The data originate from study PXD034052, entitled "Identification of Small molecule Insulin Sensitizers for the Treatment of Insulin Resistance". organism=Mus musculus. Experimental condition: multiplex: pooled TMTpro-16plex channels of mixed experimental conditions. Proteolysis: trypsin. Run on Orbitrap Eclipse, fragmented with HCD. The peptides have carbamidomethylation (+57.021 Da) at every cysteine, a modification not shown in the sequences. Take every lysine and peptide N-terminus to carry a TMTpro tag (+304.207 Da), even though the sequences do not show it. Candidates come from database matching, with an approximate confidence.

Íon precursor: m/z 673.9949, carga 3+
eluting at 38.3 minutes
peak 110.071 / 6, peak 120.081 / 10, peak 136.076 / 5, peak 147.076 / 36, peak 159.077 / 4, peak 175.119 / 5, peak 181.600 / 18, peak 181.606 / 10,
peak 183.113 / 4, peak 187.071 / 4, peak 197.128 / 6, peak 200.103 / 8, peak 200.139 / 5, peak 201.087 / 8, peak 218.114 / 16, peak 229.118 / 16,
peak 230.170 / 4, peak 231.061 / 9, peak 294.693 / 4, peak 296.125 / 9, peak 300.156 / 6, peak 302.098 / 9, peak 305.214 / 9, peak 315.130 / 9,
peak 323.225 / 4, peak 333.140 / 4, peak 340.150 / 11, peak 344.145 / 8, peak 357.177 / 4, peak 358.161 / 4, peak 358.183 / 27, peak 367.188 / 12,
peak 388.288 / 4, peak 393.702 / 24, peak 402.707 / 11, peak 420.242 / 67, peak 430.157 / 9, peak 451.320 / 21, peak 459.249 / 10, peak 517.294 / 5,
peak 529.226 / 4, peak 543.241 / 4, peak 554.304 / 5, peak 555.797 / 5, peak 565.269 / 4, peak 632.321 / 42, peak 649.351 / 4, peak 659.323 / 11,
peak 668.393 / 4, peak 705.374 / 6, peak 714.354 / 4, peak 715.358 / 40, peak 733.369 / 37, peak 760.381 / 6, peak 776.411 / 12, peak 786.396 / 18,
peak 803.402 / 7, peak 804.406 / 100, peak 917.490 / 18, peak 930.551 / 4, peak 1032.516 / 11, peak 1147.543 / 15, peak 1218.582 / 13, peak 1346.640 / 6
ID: DPDTAIDDAQVELDAQ - 0.99
Modified residues: only the fixed ones | Formula: C78[13C]7H135N19[15N]2O35 | Monoisotopic mass: 2018.9605 Da | Share of listed intensity explained: 68% | Backbone bonds with an ion: 13 of 15 | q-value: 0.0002 | Source protein: Annexin A5 (Anxa5, P48036) | Measured neutral mass: 2018.963 Da
Assigned peaks: 147.076: y1 +Q; 218.114: y2 +A; 333.140: y3 +D; 420.242: b1 +D; 517.294: b2 +P; 632.321: b3 +D; 733.369: b4 +T; 804.406: b5 +A; 917.490: b6 +I; 1032.516: b7 +D; 1147.543: b8 +D; 1218.582: b9 +A; 1346.640: b10 +Q; 200.103: y2-H2O; 201.087: y2-NH3; 315.130: y3-H2O; 715.358: b4-H2O; 786.396: b5-H2O; 705.374: a4; 776.411: a5; 159.077: DA-CO internal; 187.071: DA internal; 229.118: ID internal; 231.061: DD internal; 300.156: AID internal; 302.098: DDA internal; 340.150: ELD-H2O internal; 344.145: IDD internal; 357.177: QVE internal; 358.161: ELD internal; 430.157: DDAQ internal; 305.214: tag ion